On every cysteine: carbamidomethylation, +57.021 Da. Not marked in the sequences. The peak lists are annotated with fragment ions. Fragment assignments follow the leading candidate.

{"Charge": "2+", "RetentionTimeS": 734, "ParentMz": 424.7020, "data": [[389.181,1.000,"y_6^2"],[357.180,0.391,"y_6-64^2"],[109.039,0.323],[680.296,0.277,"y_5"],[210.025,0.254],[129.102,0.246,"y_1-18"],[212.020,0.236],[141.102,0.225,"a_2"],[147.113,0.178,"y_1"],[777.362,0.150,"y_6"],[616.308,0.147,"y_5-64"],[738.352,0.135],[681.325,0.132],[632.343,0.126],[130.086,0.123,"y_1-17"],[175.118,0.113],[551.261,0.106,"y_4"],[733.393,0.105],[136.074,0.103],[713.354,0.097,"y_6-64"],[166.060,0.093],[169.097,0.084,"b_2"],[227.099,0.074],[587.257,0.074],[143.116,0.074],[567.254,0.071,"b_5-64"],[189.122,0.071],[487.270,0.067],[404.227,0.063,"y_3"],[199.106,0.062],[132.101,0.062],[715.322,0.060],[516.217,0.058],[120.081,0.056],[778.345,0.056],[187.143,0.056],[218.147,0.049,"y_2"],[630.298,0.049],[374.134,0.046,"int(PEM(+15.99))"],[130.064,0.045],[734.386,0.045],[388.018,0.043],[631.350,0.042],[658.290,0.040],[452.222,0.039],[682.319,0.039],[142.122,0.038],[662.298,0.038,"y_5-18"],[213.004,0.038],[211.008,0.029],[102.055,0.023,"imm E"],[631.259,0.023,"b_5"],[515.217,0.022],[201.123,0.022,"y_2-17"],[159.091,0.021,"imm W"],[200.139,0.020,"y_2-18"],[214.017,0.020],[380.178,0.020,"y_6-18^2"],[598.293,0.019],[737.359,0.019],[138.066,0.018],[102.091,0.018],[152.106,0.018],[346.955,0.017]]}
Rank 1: APEM(+15.99)WAK
Conf.: 99%
Competing matches: nothing close
Modifications: oxidation on M4 | Molecular formula: C38H57N9O11S | Calculated mass: 847.3898 Da | Precursor error: -0.4 ppm | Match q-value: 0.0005 | Source protein: Major intracellular serine protease (isp, P11018) | Protein's organism: Bacillus subtilis | Neutral mass: 847.389 Da

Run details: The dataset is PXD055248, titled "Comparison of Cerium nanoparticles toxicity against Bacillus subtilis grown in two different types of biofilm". Organism of origin: Bacillus subtilis. The study compares the proteome of Bacillus subtilis grown in two biofilm modes, pellicle biofilm and swarming, and the bacterial response to cerium oxide and SiO2 nanoparticles at high and low concentrations in each mode. Shotgun proteomics was used to find differences linked to growth mode, such as sporulation, and to nanoparticle exposure, such as iron homeostasis. Experimental condition: strain: NCIB3610. Proteolysis: trypsin. Acquisition instrument: Q Exactive.